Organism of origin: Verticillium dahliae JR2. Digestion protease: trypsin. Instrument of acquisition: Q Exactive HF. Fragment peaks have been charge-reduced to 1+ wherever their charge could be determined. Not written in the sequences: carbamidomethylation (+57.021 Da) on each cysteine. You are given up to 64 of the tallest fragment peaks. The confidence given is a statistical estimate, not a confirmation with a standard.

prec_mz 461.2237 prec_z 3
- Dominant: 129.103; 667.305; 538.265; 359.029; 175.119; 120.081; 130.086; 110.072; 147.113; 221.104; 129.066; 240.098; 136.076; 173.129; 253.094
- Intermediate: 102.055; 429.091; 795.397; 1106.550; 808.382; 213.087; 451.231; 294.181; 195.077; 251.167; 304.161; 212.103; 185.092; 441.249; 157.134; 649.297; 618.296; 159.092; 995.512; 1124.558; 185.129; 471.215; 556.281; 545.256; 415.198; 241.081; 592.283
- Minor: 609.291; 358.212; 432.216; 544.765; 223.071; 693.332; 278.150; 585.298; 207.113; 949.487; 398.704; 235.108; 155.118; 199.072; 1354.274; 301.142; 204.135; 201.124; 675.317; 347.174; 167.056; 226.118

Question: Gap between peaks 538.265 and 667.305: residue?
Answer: The observed gap, 129.040, agrees with the residue mass of glutamate (E), 129.043.

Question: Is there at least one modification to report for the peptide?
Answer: No, none to report.

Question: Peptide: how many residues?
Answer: Residue count: 11.

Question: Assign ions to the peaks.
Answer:
mz,ion
175.119,y1 +R
304.161,y2 +E
451.231,y3 +F
226.118,y3^2
538.265,y4 +S
667.305,y5 +E
795.397,y6 +K
995.512,y8 +SL
1124.558,y9 +E
649.297,y5-H2O
1106.550,y9-H2O
618.296,y10-NH3^2
240.098,b2-H2O
241.081,b2-NH3
102.055,a1
120.081,imm(F)

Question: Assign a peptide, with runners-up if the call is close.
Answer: EQESLKESFER, probability 99%

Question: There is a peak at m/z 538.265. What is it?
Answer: The m/z 538.265 peak is y4, meaning the last 4 residues (SFER), charge 1+.